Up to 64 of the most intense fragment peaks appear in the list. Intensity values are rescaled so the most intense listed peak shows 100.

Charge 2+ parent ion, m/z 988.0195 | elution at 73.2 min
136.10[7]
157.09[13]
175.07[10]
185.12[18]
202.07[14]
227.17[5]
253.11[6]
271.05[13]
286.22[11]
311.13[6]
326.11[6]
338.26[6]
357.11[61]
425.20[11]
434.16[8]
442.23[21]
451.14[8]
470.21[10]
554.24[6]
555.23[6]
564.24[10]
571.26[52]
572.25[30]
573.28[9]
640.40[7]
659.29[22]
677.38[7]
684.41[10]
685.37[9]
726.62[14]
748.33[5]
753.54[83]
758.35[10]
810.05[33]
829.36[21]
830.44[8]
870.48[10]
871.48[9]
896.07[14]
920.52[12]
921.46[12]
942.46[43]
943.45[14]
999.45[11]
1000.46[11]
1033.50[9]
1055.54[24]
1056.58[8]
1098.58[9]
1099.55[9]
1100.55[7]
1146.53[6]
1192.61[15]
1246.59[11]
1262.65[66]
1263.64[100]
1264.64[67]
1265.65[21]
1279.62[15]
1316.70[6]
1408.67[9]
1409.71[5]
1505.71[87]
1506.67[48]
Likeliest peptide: ALGDIPESHILAVSSFYR, probability 0.99
PTMs: none
Elemental formula: C90H139N23O27
Error: +1.7 ppm
Share of listed intensity explained: 61%
Cleavages seen: 14 of 17
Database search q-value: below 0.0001
Measured neutral mass: 1974.024 Da
Order not shown by the fragments: A1-L2, G3-D4, S15-F16
Peak annotations: imm. Y 136.10 | a2 or y1-H2O 157.09 | y1 175.07 | b2 185.12 | y2 338.26 | b4 357.11 | a5 442.23 | b5 470.21 | y4-H2O 554.24 | y4 572.25 | y4 isotope 573.28 | y11++ 640.40 | y5 659.29 | y13++ 753.54 | y6 758.35 | y14++ 810.05 | y7 829.36 | y7 isotope 830.44 | y16++ 896.07 | b9 920.52 | y8 942.46 | y8 isotope 943.45 | b10 1033.50 | y9 1055.54 | y9 isotope 1056.58 | b11 1146.53 | y10 1192.61 | y11-NH3 1262.65 | y11 1279.62 | b13 1316.70 | y12 1408.67 | y12 isotope 1409.71 | y13 1505.71 | y13 isotope 1506.67

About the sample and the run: The proteins were cleaved with trypsin. Run on Orbitrap Fusion, fragmented with HCD. Fragment m/z values are accurate only to about 0.5.